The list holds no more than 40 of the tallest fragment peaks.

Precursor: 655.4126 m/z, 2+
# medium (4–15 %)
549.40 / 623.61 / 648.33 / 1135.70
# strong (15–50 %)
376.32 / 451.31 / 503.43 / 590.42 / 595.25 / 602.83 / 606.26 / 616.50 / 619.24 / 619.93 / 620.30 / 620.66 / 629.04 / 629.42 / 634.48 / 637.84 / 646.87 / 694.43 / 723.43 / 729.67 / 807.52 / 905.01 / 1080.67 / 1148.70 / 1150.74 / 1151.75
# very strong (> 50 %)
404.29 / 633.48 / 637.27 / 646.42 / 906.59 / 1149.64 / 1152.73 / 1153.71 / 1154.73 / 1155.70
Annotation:
  694.43 y6
  807.52 y7
  906.59 y8
  404.29 b1
  503.43 b2
  616.50 b3
  729.67 b4
  1135.70 b8
  376.32 a1
  646.42 prec-H2O++
Matches:
1. [+304.2071]-VVILTTFGR: confident, 99%
Modified residues: a TMTpro tag on the N-terminus; Share of listed intensity explained: 25%; Cleavages seen: 5 of 8; Protein: Putative two-component system response regulator (KY5_5237, A0A291QFN5); Protein positions: 96-104; Organism: Streptomyces formicae; Observed mass: 1308.811 Da; Order not fixed by the main ion series: T5-G8

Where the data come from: Species of origin: Streptomyces formicae. The sample: material: whole-cell biomass; medium: SFM agar; time: 5 days growth. Protease used: trypsin. Data were collected with CID fragmentation on Orbitrap Eclipse. The fragment scans are low resolution (about ±0.5 m/z).